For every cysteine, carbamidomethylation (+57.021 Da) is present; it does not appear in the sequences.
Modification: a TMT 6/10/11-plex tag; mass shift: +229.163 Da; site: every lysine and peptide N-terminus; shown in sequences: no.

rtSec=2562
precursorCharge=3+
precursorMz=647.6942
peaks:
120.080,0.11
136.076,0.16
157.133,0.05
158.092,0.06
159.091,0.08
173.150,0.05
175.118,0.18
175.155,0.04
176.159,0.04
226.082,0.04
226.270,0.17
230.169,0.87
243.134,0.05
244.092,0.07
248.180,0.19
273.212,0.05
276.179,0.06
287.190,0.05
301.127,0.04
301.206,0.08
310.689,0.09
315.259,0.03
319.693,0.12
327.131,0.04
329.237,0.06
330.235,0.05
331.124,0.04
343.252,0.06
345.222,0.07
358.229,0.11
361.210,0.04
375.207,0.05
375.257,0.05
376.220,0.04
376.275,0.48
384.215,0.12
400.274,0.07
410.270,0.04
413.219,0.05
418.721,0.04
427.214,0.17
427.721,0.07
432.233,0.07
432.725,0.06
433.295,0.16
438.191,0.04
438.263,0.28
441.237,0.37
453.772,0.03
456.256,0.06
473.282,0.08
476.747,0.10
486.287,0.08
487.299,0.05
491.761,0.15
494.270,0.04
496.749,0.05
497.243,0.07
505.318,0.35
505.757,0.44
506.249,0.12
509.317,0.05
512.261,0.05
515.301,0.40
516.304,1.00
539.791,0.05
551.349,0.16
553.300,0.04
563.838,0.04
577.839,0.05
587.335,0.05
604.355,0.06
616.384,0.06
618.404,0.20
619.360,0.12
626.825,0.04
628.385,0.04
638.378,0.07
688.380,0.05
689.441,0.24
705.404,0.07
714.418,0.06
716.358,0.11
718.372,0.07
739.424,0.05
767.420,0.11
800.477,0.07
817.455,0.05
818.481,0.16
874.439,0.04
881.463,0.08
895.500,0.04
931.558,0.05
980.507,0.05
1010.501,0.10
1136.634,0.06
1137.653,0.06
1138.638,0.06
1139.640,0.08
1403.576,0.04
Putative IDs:
#1 AHLSENELEALEK (99%)
Mods: only the fixed ones; Formula: C79[13C]8H143N19[15N]2O28; Error: -0.7 ppm; Share of listed intensity explained: 47%; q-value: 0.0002; Protein match: RNA-binding protein 10 (RBM10, P98175); Protein positions: 794-806; Measured neutral mass: 1940.061 Da
Fragment annotation:
ion	m/z
intact tag	230.169
a1	273.212
b3^2+	276.179
b1	301.206
b4-H2O^2+	310.689
b4^2+	319.693
int(SEN)	331.124
y4^2+	345.222
b5-H2O^2+	375.207
y1	376.275
b5^2+	384.215
a2	410.270
b6-H2O^2+	432.233
b6-NH3^2+	432.725
b2	438.263
b6^2+	441.237
y2-H2O	487.299
b7-H2O^2+	496.749
b7-NH3^2+	497.243
y2	505.318
b7^2+	505.757
b3	551.349
b8-H2O^2+	553.300
y3	618.404
b9^2+	626.825
b4	638.378
y4	689.441
a5	739.424
b5	767.420
y5-H2O	800.477
y5	818.481
b6	881.463
y6	931.558
b7	1010.501

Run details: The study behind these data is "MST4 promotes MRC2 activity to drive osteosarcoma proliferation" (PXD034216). The material is from Homo sapiens. Conditions of this sample: strain: SaOS-2; material: osteosarcoma cells; tmt mix: MST4 overexpression and empty vector control, three replicates each. The sample was digested using trypsin. Acquired on Orbitrap Fusion with HCD.